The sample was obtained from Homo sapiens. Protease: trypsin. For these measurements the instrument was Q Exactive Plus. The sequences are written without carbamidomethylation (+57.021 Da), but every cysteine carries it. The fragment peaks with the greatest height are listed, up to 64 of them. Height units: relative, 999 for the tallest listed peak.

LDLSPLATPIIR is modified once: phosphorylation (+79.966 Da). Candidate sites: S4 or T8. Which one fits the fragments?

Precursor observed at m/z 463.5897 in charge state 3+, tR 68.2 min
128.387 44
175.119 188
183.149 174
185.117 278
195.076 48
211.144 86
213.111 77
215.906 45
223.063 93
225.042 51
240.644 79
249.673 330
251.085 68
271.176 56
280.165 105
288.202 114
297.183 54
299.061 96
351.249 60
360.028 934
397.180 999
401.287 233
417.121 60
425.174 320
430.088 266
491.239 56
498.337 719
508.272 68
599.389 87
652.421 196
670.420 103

Localized to S4: LDLS[+79.9663]PLATPIIR. Putting the modification on S4 matches y5 at 599.389 and y6 at 670.420; putting it on T8 does not.

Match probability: 0.98
Fragment matches:
ion	m/z
y1	175.12
y4 2+	249.67
y2-NH3	271.18
y2	288.20
y3	401.29
y4	498.34
b5-H3PO4	508.27
y5	599.39
y6-H2O	652.42
y6	670.42